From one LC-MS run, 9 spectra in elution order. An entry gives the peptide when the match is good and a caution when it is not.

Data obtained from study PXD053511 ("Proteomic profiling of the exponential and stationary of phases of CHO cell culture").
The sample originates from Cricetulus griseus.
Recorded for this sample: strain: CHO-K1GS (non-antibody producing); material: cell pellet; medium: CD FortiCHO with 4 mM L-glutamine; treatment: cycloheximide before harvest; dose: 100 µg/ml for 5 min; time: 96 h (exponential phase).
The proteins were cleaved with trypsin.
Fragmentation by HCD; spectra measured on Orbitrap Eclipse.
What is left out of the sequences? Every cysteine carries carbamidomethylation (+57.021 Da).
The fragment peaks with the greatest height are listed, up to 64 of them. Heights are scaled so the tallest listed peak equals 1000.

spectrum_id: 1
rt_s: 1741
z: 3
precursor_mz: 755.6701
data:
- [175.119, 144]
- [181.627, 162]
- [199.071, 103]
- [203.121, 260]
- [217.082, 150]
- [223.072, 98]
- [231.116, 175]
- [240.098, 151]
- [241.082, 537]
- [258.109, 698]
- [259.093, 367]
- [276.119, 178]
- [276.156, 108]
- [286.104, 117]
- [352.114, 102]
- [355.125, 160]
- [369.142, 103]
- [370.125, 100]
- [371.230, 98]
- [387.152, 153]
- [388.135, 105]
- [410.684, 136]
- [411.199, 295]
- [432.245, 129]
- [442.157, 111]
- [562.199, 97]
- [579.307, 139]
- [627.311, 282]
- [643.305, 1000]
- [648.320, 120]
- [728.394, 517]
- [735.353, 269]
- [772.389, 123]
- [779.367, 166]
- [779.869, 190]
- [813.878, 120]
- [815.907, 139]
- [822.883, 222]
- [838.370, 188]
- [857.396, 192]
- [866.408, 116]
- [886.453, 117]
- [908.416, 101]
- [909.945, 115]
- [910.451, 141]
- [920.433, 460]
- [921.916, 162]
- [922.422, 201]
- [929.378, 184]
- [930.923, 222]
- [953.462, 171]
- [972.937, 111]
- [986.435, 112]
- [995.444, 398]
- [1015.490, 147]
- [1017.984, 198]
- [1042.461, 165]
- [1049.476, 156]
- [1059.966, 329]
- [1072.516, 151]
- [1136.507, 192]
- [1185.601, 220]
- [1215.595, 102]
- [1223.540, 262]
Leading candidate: KLEKEEEEGIS[Formyl]QESSEEEQ (moderate, 80%); KLEKEEEEGISQES[Formyl]SEEEQ (very weak, 5%)
The doubt is over which residue is modified.
Peaks accounted for for the leading candidate: 258.109 -> y2-18; 259.093 -> y2-17; 276.119 -> y2; 371.230 -> b3; 387.152 -> y3-18; 388.135 -> y3-17; 779.367 -> b13^2; 779.869 -> b13^2 isotope; 813.878 -> b14-18^2; 822.883 -> b14^2; 857.396 -> b15-18^2; 866.408 -> b15^2; 886.453 -> b7; 921.916 -> b16-18^2; 922.422 -> b16-18^2 isotope; 930.923 -> b16^2; 986.435 -> b17-18^2; 995.444 -> b17^2; 1015.490 -> b8; 1059.966 -> b18^2; 1072.516 -> b9; 1185.601 -> b10

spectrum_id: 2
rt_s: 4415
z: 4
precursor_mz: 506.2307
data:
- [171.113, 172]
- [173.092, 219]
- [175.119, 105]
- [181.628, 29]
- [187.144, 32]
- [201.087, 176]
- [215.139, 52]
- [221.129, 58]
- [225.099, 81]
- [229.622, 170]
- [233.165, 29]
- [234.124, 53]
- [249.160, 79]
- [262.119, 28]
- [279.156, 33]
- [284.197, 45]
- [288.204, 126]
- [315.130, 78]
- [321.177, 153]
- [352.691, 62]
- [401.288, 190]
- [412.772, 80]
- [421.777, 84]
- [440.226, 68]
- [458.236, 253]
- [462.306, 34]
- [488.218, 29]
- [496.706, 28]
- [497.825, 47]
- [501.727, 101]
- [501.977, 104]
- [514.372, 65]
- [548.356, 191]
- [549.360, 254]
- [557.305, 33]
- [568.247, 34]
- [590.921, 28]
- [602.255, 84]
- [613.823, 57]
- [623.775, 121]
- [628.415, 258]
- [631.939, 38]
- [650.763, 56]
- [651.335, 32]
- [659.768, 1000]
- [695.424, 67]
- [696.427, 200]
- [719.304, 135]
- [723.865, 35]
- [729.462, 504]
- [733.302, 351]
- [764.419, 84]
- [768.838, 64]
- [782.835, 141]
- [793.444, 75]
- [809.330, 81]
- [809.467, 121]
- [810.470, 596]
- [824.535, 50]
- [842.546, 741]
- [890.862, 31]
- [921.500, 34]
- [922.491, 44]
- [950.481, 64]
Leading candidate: LYGPSSVNFAEDFVHSSK with a calcium ion in place of two protons (+37.947 Da) (unlocalised) (weak, 40%)
Peaks accounted for: 229.622 -> y4^2; 249.160 -> a2; 279.156 -> y5^2; 321.177 -> y3; 352.691 -> y6^2; 440.226 -> y4-18; 458.236 -> y4; 501.727 -> parent-18^4; 501.977 -> parent-17^4; 557.305 -> y5; 650.763 -> y11-18^2; 659.768 -> y11^2

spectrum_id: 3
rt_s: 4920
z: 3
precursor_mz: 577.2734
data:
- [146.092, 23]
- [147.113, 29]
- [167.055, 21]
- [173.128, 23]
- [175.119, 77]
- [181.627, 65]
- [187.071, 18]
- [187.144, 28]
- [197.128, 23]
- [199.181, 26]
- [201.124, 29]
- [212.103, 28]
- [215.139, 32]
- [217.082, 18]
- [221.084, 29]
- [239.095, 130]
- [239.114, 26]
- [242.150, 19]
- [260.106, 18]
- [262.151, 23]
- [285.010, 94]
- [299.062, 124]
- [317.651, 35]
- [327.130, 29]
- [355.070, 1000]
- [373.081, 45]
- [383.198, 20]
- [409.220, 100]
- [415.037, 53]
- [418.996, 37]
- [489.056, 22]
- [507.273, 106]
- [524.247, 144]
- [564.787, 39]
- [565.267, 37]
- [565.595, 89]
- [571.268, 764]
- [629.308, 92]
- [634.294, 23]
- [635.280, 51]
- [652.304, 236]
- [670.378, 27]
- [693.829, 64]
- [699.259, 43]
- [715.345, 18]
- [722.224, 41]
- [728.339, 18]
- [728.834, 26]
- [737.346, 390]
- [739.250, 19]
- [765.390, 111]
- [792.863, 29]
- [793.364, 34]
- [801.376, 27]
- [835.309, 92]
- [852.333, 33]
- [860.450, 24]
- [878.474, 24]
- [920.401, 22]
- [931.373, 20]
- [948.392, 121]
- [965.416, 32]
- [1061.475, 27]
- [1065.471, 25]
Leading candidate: QQSEEDLLLQDFSR plus a sodium ion in place of a proton (+21.982 Da), site not determined (strong, 90%)
Taxon: Cricetulus griseus
Peaks accounted for: 175.119 -> y1; 217.082 -> SE internal; 239.114 -> b2-18; 242.150 -> LQ internal; 262.151 -> y2; 317.651 -> y5-18^2; 327.130 -> b3-17; 383.198 -> y6^2; 409.220 -> y3; 524.247 -> y4; 564.787 -> y9^2; 571.268 -> parent-18^3; 629.308 -> y10^2; 634.294 -> y5-18; 635.280 -> y5-17; 652.304 -> y5; 693.829 -> y11^2; 722.224 -> b6-17; 728.339 -> y12-18^2; 728.834 -> y12-17^2; 737.346 -> y12^2; 739.250 -> b6; 765.390 -> y6; 792.863 -> y13-17^2; 793.364 -> y13-17^2 isotope; 801.376 -> y13^2; 835.309 -> b7-17; 852.333 -> b7; 878.474 -> y7; 948.392 -> b8-17; 965.416 -> b8; 1061.475 -> b9-17

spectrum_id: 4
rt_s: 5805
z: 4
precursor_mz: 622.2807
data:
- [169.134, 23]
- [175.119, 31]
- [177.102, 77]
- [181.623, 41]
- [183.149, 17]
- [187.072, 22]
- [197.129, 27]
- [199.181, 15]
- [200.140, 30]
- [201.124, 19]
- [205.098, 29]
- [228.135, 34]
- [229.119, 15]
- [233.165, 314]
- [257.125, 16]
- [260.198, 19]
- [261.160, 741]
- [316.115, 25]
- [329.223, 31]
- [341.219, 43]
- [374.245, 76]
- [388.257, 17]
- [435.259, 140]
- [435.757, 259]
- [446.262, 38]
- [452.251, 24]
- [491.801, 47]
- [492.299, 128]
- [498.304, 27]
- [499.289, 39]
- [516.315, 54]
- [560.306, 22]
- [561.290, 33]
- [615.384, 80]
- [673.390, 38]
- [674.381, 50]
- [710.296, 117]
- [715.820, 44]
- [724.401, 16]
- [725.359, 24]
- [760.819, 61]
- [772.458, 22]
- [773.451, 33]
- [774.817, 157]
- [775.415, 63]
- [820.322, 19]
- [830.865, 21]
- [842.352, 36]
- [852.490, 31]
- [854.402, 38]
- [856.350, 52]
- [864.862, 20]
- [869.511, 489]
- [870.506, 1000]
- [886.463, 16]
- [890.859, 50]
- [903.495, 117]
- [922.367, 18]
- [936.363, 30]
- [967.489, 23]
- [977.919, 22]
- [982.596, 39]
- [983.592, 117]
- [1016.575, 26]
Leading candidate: GFEVVYMTEPIDEYCVQQLK, carrying a calcium ion in place of two protons (+37.947 Da) at an undetermined site (weak, 40%)
Peaks accounted for: 177.102 -> a2; 205.098 -> b2; 260.198 -> y2; 388.257 -> y3; 498.304 -> y4-18; 499.289 -> y4-17; 516.315 -> y4; 615.384 -> y5; 715.820 -> y11^2; 775.415 -> y6; 830.865 -> y13^2; 977.919 -> y15^2

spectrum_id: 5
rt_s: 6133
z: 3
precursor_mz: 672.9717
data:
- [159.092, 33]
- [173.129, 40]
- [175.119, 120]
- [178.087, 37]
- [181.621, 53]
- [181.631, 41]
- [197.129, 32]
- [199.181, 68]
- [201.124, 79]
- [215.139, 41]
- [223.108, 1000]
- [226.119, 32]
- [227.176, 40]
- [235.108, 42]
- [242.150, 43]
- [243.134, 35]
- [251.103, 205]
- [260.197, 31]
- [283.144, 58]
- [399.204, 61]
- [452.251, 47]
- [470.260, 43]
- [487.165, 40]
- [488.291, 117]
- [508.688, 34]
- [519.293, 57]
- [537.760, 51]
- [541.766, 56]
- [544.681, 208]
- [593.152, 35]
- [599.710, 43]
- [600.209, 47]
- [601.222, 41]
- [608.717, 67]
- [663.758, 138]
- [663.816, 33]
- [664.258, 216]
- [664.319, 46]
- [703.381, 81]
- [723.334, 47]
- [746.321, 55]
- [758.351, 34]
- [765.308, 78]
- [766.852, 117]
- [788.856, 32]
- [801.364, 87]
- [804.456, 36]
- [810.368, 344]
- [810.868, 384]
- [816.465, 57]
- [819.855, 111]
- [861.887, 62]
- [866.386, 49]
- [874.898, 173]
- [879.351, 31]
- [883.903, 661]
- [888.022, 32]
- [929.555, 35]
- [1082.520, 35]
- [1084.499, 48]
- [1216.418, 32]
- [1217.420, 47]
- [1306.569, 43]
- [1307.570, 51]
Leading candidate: SYFSSFTDDIISQPMLK plus a calcium ion in place of two protons (+37.947 Da), site not determined (strong, 90%)
Peaks accounted for: 173.129 -> IS-28 internal; 199.181 -> II-28 internal; 201.124 -> IS internal; 223.108 -> a2; 226.119 -> QP internal; 227.176 -> II internal; 235.108 -> FS internal; 251.103 -> b2; 260.197 -> y2; 488.291 -> y4; 541.766 -> y9^2; 703.381 -> y6; 723.334 -> y12^2; 766.852 -> y13^2; 801.364 -> y14-18^2; 810.368 -> y14^2; 810.868 -> y14^2 isotope; 816.465 -> y7; 874.898 -> y15-18^2; 883.903 -> y15^2; 929.555 -> y8; 1082.520 -> y9

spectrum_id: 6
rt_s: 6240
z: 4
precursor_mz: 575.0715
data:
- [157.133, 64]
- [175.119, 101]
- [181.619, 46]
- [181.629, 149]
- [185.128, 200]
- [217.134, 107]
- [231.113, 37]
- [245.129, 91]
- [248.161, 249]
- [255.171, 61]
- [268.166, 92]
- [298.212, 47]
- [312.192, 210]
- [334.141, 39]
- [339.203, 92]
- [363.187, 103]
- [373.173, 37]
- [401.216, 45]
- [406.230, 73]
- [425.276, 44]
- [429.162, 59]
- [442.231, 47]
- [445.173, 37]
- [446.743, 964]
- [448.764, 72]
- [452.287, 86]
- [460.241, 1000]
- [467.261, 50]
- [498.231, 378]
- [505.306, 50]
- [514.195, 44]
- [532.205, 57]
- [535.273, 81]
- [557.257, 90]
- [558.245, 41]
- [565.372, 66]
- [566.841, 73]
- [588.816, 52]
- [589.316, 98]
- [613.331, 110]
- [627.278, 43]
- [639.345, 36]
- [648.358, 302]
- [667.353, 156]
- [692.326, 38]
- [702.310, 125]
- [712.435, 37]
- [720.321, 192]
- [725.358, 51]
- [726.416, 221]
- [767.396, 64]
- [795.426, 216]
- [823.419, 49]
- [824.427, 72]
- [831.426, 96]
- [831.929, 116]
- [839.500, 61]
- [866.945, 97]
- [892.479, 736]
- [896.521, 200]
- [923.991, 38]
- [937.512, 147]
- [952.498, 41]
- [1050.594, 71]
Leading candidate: IAIPGLAGAGNSVLLVSNLNPER plus a sodium ion in place of a proton (+21.982 Da), site not determined (very weak, 25%)
Peaks accounted for: 157.133 -> a2; 175.119 -> y1; 185.128 -> b2; 298.212 -> b3; 452.287 -> b5; 565.372 -> b6; 588.816 -> y10^2; 767.396 -> y14^2; 831.426 -> y16^2; 831.929 -> y16^2 isotope; 866.945 -> y17^2

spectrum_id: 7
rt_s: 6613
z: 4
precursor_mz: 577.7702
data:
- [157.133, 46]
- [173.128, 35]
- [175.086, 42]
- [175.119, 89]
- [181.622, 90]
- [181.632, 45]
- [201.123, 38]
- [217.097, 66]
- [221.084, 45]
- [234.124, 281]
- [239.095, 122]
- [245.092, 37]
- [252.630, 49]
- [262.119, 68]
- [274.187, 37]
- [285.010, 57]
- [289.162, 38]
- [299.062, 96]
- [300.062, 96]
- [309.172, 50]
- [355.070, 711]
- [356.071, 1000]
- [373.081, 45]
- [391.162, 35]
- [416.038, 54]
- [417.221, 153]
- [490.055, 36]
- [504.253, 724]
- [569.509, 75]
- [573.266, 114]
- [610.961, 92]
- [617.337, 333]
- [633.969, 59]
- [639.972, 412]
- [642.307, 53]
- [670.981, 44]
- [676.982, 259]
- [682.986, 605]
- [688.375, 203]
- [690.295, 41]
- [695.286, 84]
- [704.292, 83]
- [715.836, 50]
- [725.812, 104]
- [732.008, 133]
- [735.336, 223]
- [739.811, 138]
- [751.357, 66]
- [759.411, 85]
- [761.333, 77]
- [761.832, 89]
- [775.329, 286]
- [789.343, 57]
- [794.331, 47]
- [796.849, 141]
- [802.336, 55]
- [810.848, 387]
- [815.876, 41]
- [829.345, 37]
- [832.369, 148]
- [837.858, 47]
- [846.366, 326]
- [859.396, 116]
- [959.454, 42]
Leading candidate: none found

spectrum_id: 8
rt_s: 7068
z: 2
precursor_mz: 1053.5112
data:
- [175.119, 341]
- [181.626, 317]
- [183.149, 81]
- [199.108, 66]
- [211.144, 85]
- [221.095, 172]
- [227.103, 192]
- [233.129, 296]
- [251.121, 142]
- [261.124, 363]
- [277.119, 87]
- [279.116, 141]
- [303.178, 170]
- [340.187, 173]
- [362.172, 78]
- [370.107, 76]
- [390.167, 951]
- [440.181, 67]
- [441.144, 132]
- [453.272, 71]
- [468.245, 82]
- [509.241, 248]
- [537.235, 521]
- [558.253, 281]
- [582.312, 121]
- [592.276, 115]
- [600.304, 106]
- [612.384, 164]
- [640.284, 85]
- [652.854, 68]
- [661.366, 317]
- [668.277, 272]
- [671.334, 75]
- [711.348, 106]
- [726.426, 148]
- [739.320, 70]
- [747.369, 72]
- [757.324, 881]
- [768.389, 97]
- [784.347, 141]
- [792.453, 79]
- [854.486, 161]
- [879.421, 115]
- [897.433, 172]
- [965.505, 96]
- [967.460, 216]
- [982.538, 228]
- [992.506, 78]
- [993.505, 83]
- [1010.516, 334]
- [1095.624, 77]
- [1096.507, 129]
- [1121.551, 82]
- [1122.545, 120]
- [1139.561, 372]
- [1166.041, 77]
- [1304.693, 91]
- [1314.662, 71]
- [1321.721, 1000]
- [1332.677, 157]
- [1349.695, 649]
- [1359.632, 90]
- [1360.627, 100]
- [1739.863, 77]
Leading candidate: T[Formyl]NGKEPELLEPIPYEFMA (very weak, 20%); [Formyl]-TNGKEPELLEPIPYEFMA (very weak, 15%)
The doubt is over which residue is modified.
Peaks accounted for for the leading candidate: 221.095 -> y2; 340.187 -> PEL internal; 390.167 -> PYE internal; 440.181 -> YEF internal; 453.272 -> PELL internal; 537.235 -> PYEF internal; 558.253 -> b5; 582.312 -> PELLE internal; 600.304 -> PIPYE internal; 668.277 -> PYEFM internal; 739.320 -> y6-18; 747.369 -> PIPYEF internal; 757.324 -> y6; 784.347 -> b7; 879.421 -> b8-18; 897.433 -> b8; 967.460 -> y8; 992.506 -> b9-18; 993.505 -> b9-18 isotope; 1010.516 -> b9; 1096.507 -> y9; 1121.551 -> b10-18; 1139.561 -> b10; 1332.677 -> b12-17; 1349.695 -> b12

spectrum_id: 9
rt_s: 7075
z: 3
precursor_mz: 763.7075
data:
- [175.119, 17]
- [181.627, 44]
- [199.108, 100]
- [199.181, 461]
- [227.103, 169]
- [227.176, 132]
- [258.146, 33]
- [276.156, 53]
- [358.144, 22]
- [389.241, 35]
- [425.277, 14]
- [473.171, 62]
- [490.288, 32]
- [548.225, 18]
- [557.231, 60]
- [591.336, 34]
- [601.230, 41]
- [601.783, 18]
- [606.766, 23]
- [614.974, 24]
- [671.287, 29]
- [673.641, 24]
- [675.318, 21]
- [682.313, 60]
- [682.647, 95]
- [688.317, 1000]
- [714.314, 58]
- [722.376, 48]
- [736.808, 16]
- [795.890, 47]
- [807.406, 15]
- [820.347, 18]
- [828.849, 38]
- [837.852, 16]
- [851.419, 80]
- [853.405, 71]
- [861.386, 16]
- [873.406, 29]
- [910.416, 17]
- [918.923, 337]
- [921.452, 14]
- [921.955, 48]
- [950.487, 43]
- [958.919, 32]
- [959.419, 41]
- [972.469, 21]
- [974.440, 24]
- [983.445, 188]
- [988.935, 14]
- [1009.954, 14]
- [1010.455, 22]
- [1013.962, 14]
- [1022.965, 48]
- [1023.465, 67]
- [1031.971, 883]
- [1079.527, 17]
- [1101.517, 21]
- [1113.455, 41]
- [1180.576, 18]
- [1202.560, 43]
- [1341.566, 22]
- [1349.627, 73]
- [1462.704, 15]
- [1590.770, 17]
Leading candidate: LIPEMDQIFTEVEMTTLEK and a sodium ion in place of a proton (+21.982 Da), position not fixed by the fragments (strong, 90%)
Peaks accounted for: 199.108 -> PE-28 internal; 199.181 -> a2; 227.103 -> PE internal; 227.176 -> b2; 258.146 -> y2-18; 276.156 -> y2; 358.144 -> PEM internal; 389.241 -> y3; 473.171 -> PEMD internal; 490.288 -> y4; 591.336 -> y5; 601.230 -> PEMDQ internal; 601.783 -> y10^2; 675.318 -> y11^2; 688.317 -> y17^3; 714.314 -> PEMDQI internal; 722.376 -> y6; 795.890 -> y13^2; 851.419 -> y7; 853.405 -> y14^2; 910.416 -> y15-17^2; 918.923 -> y15^2; 950.487 -> y8; 974.440 -> y16-18^2; 983.445 -> y16^2; 1022.965 -> y17-18^2; 1023.465 -> y17-17^2; 1031.971 -> y17^2; 1101.517 -> y9; 1202.560 -> y10; 1349.627 -> y11; 1462.704 -> y12; 1590.770 -> y13